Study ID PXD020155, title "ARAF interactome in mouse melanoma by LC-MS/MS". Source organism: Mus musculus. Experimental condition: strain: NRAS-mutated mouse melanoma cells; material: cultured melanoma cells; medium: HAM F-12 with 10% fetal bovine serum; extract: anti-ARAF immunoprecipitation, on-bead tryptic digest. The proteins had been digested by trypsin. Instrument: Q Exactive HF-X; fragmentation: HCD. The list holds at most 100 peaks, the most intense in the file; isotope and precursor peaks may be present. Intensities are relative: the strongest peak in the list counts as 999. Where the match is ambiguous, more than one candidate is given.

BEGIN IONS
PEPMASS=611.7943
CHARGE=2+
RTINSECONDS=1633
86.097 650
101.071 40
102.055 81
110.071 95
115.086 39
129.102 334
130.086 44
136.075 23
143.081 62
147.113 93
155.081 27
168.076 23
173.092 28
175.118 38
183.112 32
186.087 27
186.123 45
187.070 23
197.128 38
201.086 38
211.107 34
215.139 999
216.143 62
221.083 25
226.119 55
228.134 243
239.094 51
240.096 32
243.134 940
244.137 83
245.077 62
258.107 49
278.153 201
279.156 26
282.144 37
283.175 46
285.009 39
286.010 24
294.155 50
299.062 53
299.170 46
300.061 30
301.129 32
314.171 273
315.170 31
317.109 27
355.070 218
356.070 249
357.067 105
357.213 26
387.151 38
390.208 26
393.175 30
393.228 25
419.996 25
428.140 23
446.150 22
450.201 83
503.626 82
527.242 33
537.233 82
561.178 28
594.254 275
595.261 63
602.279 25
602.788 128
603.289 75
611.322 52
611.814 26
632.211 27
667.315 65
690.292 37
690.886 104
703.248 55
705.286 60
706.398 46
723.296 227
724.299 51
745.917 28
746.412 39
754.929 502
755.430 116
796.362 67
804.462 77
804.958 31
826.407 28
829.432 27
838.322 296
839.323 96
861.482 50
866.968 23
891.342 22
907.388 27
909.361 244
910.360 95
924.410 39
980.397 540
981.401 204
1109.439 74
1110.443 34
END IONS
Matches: {"QGLQENYNTR": "strong, 90%"}
PTMs: none | Chemical formula: C50H79N17O19 | Theoretical neutral mass: 1221.5738 Da | Precursor error: +0.2 ppm | Cleavages seen: 6 of 9 | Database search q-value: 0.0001 | Protein match: General transcription factor II-I repeat domain-containing protein 1 (Gtf2ird1, Q9JI57) | Organism: Mus musculus | Residues the ladder does not order: Q1-G2, N6-Y7, N8-T9
Annotated peaks: {"86.097": "imm(L/I)", "602.788": "p-H2O++", "102.055": "imm(E)", "603.289": "p-H2O++ isotope", "796.362": "y6+", "667.315": "y5+", "299.170": "b3+", "101.071": "a1+", "924.410": "y7+", "175.118": "y1+", "282.144": "b3-NH3+", "186.087": "b2+", "907.388": "y7-NH3+", "390.208": "y3+", "136.075": "imm(Y)", "168.076": "b2-H2O+"}